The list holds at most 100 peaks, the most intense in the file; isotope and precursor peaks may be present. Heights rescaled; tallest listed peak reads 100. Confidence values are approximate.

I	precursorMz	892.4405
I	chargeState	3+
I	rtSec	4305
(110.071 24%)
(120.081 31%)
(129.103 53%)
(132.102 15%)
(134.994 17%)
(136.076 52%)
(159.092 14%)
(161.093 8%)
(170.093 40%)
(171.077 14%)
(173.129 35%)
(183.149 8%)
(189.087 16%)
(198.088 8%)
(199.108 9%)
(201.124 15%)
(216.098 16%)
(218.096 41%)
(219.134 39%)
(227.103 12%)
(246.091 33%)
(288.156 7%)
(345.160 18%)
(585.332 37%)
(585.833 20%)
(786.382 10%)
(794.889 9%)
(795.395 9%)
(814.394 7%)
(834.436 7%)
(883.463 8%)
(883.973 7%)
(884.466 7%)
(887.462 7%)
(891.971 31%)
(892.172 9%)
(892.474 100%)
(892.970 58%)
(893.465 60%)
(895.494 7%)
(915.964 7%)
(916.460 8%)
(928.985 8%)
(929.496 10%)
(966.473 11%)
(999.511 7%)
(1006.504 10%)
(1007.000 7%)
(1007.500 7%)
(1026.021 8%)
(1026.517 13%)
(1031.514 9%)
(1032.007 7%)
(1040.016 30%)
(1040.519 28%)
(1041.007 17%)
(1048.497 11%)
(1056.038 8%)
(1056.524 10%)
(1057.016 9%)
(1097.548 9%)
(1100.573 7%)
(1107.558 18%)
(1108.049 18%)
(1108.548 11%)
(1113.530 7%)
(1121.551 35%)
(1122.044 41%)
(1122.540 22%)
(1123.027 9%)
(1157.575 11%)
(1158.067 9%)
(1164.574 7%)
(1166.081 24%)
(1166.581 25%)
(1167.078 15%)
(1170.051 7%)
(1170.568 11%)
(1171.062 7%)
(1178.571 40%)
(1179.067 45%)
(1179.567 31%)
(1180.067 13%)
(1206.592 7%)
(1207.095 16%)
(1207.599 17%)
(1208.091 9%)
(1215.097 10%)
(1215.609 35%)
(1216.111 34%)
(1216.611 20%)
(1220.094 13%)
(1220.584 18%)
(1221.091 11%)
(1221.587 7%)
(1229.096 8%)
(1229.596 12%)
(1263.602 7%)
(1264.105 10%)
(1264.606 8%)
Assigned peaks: [(132.102, "y1 +I"), (219.134, "y2 +S"), (928.985, "y15^2+"), (1166.081, "y19^2+"), (1215.609, "y20^2+ +V"), (246.091, "b2 +NM"), (345.160, "b3 +V"), (794.889, "b13^2+"), (915.964, "b15^2+ +IE"), (966.473, "b16^2+ +T"), (1040.016, "b17^2+ +F"), (1121.551, "b18^2+ +Y"), (1178.571, "b19^2+ +N"), (1229.096, "b20^2+ +T"), (201.124, "y2-18"), (1157.575, "y19-17^2+"), (1206.592, "y20-18^2+"), (1207.095, "y20-17^2+"), (786.382, "b13-17^2+"), (1031.514, "b17-17^2+"), (1170.051, "b19-17^2+"), (1220.094, "b20-18^2+"), (1263.602, "b21-18^2+"), (218.096, "a2"), (161.093, "TS-28 internal"), (171.077, "TS-18 internal"), (189.087, "TS internal"), (198.088, "NT-18 internal"), (216.098, "NT internal"), (120.081, "Imm-F"), (136.076, "Imm-Y"), (795.395, "b13^2+ 13C"), (916.460, "b15^2+ 13C"), (1032.007, "b17-17^2+ 13C"), (1040.519, "b17^2+ 13C"), (1122.044, "b18^2+ 13C"), (1122.540, "b18^2+ 13C2"), (1158.067, "y19-17^2+ 13C"), (1166.581, "y19^2+ 13C"), (1167.078, "y19^2+ 13C2"), (1179.067, "b19^2+ 13C"), (1179.567, "b19^2+ 13C2"), (1180.067, "b19^2+ 13C3"), (1207.599, "y20-17^2+ 13C"), (1208.091, "y20-17^2+ 13C2"), (1216.111, "y20^2+ 13C"), (1216.611, "y20^2+ 13C2"), (1229.596, "b20^2+ 13C"), (1264.105, "b21-18^2+ 13C"), (1264.606, "b21-18^2+ 13C2")]
Suggested sequence: NMVTEEDKRTLRDIETFYNTSI (0.99)
Mods: none | Monoisotopic mass: 2674.2908 Da | Precursor mass error: +3.3 ppm | Intensity explained: 53% | Bond coverage: 11 of 21 | Protein's organism: Homo sapiens | Observed mass: 2674.300 Da

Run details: Organisms in this study: Escherichia coli and Homo sapiens. Prep note: protease digestion skipped. The peptide ions were fragmented by HCD; the mass spectrometer was Orbitrap Exploris 480.